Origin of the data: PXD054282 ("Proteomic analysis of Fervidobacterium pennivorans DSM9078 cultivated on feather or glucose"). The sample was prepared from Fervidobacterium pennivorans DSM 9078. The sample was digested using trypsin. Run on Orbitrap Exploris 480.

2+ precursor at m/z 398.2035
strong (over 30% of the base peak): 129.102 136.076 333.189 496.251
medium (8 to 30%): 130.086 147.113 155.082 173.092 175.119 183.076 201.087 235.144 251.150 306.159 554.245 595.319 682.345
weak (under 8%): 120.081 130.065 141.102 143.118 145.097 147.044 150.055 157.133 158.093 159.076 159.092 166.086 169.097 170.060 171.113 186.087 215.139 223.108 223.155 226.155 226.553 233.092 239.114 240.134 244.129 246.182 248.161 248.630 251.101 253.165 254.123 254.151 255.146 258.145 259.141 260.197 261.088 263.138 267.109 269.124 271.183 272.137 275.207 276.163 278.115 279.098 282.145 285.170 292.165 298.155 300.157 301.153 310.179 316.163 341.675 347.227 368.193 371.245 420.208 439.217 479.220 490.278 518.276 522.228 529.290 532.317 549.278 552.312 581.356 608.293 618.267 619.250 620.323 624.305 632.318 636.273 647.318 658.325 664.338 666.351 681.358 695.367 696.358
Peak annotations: y1 +R at 175.119, y2 +T at 276.163, y3 +G at 333.189, y4 +Y at 496.251, y4^2 at 248.630, y5 +V at 595.319, y6 +A at 666.351, b2 +EA at 201.087, b3 +V at 300.157, y1-NH3 at 158.093, y2-NH3 at 259.141, y3-NH3 at 316.163, y4-NH3 at 479.220, b2-H2O at 183.076, b3-H2O at 282.145, a2 at 173.092, internal AV-CO at 143.118, internal GT at 159.076, internal AV at 171.113, internal VY-CO at 235.144, internal VY at 263.138, immonium Y at 136.076
Putative peptide: EAVYGTR
Probability correct: 0.99
Chemical formula: C34H54N10O12
Calculated monoisotopic mass: 794.3923 Da
Share of listed intensity explained: 49%
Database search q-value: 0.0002
Organism: Fervidobacterium pennivorans
Neutral mass: 794.392 Da